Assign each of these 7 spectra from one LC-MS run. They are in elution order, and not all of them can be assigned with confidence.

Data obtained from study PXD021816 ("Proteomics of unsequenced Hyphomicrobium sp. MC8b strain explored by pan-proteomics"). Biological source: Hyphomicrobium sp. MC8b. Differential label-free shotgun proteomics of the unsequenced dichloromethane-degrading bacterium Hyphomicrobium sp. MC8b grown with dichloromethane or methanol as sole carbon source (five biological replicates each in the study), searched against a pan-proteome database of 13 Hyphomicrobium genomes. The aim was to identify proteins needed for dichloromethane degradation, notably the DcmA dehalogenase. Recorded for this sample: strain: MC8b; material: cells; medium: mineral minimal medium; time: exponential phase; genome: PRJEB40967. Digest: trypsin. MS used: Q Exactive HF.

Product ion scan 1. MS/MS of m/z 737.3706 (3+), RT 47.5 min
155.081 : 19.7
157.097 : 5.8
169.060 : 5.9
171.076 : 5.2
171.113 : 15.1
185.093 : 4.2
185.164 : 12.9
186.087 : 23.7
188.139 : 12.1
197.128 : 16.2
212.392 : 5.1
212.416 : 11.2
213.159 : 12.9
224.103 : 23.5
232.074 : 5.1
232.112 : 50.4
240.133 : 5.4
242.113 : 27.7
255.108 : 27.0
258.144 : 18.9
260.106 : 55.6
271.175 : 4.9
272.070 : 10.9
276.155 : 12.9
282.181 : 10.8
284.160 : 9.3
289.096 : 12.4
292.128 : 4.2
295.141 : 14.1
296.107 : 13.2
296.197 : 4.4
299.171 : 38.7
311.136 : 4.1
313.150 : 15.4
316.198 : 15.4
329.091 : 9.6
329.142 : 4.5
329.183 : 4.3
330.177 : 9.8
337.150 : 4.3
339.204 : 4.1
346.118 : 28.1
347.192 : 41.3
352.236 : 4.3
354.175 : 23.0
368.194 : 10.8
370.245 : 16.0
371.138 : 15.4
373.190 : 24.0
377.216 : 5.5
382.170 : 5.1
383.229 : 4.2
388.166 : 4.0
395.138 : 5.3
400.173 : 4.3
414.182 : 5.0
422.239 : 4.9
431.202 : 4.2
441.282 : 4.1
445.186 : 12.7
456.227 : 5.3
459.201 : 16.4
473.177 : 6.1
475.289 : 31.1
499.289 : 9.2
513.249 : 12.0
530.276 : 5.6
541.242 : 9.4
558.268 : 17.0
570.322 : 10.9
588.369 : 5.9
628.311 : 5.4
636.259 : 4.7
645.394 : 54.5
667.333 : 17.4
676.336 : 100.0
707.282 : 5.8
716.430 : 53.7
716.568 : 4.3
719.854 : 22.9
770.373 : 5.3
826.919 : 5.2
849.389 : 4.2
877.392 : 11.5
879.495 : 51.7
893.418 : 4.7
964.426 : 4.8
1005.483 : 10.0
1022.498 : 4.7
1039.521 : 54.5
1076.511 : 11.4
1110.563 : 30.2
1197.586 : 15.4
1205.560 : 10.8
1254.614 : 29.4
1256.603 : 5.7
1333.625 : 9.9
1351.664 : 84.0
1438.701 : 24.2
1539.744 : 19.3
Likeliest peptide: none found
Measured neutral mass: 2209.090 Da

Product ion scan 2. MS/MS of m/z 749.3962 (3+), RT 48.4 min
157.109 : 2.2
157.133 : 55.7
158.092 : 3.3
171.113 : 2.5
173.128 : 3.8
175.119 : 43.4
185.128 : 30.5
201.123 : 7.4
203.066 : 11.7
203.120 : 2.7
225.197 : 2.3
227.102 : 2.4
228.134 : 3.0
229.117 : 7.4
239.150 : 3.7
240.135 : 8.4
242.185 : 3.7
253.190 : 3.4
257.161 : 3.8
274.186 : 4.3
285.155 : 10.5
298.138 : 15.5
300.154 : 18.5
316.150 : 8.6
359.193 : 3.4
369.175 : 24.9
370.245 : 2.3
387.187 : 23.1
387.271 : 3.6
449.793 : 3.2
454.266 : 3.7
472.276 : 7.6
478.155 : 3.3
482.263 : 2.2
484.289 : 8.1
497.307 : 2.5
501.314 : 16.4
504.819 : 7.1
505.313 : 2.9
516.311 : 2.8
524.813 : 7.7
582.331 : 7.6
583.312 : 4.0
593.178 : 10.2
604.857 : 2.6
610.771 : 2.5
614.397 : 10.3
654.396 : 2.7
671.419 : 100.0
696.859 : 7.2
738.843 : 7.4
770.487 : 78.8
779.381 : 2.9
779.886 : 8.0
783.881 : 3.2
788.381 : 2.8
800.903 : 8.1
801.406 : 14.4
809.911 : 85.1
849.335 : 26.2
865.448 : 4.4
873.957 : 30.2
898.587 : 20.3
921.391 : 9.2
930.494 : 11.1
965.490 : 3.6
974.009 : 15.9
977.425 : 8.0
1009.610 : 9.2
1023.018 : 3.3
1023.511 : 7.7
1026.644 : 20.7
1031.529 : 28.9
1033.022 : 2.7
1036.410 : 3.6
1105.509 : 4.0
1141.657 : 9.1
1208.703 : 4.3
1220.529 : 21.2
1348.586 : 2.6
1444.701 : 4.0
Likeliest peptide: ALDSLKPENDDQKVGINIVR and a sodium ion in place of a proton (+21.982 Da), position not fixed by the fragments (prob. 90%)
Measured neutral mass: 2245.167 Da
Fragment matches:
- y1-H2O, 157.109
- a2, 157.133
- y1-NH3, 158.092
- int. GI, 171.113
- int. SL-CO, 173.128
- y1, 175.119
- b2, 185.128
- int. SL, 201.123
- int. DS, 203.066
- int. PE, 227.102
- int. IN, 228.134
- int. LD, 229.117
- int. LK, 242.185
- y2-NH3, 257.161
- y2, 274.186
- int. GIN, 285.155
- int. LDS-H2O, 298.138
- b3, 300.154
- int. LDS, 316.150
- a4, 359.193
- b4-H2O, 369.175
- y3-NH3, 370.245
- b4, 387.187
- y3, 387.271
- y8++, 449.793
- int. PEND[Cation:Na], 478.155
- b5-H2O, 482.263
- y4-NH3, 484.289
- y4, 501.314
- y9-NH3++, 505.313
- int. PEND[Cation:Na]D, 593.178
- b11++, 610.771
- y5, 614.397
- y6-NH3, 654.396
- y6, 671.419
- y12++, 696.859
- b13++, 738.843
- y7, 770.487
- b14-H2O++, 779.381
- b14++, 788.381
- y14-H2O++, 800.903
- y14-NH3++, 801.406
- y14++, 809.911
- y15-NH3++, 865.448
- y15++, 873.957
- y8, 898.587
- y16++, 930.494
- y17-NH3++, 965.490
- y17++, 974.009
- y9-NH3, 1009.610
- y18-NH3++, 1023.018
- y18-NH3++ isotope, 1023.511
- y9, 1026.644
- y18++, 1031.529
- b10, 1105.509
- y10, 1141.657
- b11, 1220.529
- b12, 1348.586

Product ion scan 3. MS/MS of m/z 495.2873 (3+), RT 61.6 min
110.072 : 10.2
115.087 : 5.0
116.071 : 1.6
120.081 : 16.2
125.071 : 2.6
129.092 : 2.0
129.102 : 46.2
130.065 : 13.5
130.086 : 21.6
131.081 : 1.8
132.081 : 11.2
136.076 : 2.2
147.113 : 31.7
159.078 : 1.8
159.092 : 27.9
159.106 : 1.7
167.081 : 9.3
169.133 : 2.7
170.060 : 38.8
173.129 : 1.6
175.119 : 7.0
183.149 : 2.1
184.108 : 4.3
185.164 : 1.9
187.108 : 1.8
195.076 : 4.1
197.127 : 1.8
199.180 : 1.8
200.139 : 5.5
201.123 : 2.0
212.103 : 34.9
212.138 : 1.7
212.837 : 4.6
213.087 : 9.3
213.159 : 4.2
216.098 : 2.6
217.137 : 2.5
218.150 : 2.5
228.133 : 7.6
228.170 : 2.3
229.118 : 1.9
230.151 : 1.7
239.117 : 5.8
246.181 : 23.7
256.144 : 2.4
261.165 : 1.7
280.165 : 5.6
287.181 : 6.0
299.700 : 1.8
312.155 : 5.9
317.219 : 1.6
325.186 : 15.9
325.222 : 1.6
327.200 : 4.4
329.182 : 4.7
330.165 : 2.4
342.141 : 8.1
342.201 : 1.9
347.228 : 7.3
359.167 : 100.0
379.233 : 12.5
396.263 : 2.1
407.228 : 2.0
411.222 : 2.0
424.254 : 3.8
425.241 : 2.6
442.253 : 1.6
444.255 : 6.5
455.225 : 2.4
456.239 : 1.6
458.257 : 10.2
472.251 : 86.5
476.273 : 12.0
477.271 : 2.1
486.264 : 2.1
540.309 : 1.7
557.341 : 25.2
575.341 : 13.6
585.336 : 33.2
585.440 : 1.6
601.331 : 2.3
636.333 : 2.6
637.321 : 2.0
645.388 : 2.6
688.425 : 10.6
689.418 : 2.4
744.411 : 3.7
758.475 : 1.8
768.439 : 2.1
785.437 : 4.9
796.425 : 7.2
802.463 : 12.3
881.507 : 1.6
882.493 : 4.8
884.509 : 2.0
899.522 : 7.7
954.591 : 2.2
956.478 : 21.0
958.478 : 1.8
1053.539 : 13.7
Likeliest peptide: RSDLIPNLVE[Methyl]SVK (prob. 50%)
Measured neutral mass: 1482.840 Da
Fragment matches:
- y1-H2O, 129.102
- y1-NH3, 130.086
- y1, 147.113
- int. PN-CO, 184.108
- int. LV-CO, 185.164
- int. SV, 187.108
- int. NL-CO, 200.139
- int. DL-CO, 201.123
- int. PN, 212.103
- int. LV, 213.159
- int. NL, 228.133
- y2-H2O, 228.170
- int. DL, 229.118
- y2, 246.181
- int. VE[Methyl]S-H2O, 312.155
- int. IPN, 325.186
- int. NLV, 327.200
- int. VE[Methyl]S, 330.165
- b3-NH3, 342.141
- int. DLI, 342.201
- b3, 359.167
- int. PNLV, 424.254
- a4, 444.255
- b4-NH3, 455.225
- y4-H2O, 458.257
- b4, 472.251
- y4, 476.273
- a5, 557.341
- y5, 575.341
- b5, 585.336
- y6, 688.425
- a7, 768.439
- y7-NH3, 785.437
- b7, 796.425
- y7, 802.463
- y8-H2O, 881.507
- y8-NH3, 882.493
- y8, 899.522

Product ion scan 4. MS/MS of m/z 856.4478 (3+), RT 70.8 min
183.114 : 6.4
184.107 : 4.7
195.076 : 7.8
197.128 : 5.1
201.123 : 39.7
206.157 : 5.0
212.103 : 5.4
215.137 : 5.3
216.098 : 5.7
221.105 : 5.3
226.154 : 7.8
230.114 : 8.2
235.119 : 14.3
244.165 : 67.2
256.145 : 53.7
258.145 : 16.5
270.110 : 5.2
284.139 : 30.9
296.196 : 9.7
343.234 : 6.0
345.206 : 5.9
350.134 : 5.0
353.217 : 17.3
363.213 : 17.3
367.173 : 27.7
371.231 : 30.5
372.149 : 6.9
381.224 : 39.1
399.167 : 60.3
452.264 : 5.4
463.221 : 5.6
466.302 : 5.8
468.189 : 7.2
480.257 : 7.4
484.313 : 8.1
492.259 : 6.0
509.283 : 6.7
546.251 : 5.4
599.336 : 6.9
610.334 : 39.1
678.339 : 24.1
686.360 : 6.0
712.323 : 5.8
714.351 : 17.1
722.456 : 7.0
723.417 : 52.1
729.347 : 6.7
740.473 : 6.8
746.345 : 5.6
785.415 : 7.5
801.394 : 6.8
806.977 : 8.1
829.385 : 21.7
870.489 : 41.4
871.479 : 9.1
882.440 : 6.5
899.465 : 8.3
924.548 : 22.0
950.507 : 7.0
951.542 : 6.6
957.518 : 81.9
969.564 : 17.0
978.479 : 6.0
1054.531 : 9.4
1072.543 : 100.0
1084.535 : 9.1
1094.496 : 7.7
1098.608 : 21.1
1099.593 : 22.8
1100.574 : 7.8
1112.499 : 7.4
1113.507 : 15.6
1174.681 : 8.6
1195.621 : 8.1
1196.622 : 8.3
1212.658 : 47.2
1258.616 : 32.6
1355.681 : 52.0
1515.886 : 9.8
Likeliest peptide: unknown
Measured neutral mass: 2566.322 Da

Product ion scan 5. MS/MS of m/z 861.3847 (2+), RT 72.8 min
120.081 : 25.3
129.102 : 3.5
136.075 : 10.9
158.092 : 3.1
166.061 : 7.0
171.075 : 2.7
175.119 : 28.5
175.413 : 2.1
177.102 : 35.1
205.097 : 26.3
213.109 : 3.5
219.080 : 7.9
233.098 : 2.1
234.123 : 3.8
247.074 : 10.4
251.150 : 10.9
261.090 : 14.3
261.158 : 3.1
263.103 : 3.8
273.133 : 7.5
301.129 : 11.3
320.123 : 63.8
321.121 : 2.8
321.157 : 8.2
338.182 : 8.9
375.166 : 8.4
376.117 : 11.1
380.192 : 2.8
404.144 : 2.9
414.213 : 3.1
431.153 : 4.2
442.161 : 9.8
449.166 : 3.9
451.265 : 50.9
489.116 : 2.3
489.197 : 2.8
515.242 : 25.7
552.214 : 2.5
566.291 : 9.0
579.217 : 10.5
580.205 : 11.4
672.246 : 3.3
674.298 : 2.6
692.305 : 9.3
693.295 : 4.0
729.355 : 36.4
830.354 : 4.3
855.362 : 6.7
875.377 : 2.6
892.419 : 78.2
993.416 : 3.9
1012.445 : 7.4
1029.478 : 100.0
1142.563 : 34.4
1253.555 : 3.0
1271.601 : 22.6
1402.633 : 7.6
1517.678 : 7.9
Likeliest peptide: unknown
Measured neutral mass: 1720.755 Da

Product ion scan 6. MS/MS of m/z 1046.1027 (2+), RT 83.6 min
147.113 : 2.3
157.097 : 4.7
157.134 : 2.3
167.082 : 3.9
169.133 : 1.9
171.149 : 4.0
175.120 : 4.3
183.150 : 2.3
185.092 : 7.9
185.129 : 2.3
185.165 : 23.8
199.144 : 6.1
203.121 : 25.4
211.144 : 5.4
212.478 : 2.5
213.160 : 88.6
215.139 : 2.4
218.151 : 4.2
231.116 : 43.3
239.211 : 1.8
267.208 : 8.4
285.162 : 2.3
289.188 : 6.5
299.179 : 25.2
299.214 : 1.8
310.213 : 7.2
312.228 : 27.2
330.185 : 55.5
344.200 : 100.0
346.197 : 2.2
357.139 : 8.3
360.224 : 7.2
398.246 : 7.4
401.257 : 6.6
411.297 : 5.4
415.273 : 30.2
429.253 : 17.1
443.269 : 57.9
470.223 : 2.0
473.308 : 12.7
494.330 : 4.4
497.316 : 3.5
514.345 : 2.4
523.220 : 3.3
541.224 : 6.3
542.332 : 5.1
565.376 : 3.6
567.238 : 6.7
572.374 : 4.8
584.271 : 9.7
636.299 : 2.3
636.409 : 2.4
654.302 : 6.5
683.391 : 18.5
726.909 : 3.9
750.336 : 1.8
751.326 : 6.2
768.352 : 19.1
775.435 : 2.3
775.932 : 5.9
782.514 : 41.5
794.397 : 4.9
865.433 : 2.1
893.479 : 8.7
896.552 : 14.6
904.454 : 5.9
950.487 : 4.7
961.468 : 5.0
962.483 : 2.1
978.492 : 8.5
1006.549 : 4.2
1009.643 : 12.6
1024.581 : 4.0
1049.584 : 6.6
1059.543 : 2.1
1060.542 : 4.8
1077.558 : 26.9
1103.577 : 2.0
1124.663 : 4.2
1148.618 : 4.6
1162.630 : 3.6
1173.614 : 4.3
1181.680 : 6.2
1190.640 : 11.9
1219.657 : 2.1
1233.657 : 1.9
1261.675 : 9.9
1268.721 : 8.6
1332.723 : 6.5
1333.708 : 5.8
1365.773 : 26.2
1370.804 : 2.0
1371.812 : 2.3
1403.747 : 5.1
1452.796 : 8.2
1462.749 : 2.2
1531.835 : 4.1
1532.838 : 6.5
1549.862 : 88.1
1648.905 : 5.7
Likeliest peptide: IVMVVPSP[Oxidation]GGELNPLVLAAAK (prob. 25%)
Measured neutral mass: 2090.191 Da
Fragment matches:
- y1, 147.113
- int. PS-CO, 157.097
- int. LA-CO, 157.134
- int. PS-H2O, 167.082
- int. VV-CO, 171.149
- int. PL-CO, 183.150
- int. PS, 185.092
- int. LA, 185.129
- a2, 185.165
- int. VV, 199.144
- int. VM-CO, 203.121
- int. PL, 211.144
- b2, 213.160
- y2, 218.151
- int. VM, 231.116
- y3, 289.188
- int. PLV, 310.213
- int. VMV, 330.185
- b3, 344.200
- int. P[Oxidation]GGE, 357.139
- y4, 360.224
- a4, 415.273
- int. VMVV, 429.253
- b4, 443.269
- int. P[Oxidation]GGEL, 470.223
- y5, 473.308
- int. PLVLA, 494.330
- a5, 514.345
- int. PSP[Oxidation]GGE, 541.224
- b5, 542.332
- y6, 572.374
- int. P[Oxidation]GGELN, 584.271
- y14++, 683.391
- y15++, 726.909
- y16++, 775.435
- y8, 782.514
- y9, 896.552
- y10, 1009.643
- y14, 1365.773
- y15, 1452.796
- y16-H2O, 1531.835
- y16-NH3, 1532.838
- y16, 1549.862

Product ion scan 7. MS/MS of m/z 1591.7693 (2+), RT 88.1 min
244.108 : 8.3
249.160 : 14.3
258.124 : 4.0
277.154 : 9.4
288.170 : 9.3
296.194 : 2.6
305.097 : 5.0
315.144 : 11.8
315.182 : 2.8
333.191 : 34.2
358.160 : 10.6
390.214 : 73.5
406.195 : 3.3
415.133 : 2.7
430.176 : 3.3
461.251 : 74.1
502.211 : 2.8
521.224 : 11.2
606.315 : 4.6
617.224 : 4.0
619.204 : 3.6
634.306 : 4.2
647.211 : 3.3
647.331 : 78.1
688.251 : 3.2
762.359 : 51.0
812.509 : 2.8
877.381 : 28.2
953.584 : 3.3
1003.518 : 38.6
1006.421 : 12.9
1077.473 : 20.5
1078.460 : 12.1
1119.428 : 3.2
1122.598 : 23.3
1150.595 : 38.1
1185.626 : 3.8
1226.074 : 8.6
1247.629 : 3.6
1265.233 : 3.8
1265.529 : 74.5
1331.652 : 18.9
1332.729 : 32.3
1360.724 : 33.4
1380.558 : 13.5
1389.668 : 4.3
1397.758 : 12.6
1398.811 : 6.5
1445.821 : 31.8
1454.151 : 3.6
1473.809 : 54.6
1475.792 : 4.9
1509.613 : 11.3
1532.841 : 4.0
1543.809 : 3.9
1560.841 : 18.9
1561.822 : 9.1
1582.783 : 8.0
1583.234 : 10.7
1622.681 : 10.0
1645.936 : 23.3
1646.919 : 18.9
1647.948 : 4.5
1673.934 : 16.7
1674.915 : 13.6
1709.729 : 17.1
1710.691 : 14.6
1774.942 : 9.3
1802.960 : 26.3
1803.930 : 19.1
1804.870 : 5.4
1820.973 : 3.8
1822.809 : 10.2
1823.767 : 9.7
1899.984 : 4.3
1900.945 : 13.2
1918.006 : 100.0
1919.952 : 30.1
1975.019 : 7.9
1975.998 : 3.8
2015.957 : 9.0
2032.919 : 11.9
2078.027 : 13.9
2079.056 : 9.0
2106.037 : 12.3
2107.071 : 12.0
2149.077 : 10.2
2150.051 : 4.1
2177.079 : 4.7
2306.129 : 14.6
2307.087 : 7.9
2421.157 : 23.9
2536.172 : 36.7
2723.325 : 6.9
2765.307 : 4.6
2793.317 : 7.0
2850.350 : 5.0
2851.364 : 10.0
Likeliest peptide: no peptide assigned
Measured neutral mass: 3181.524 Da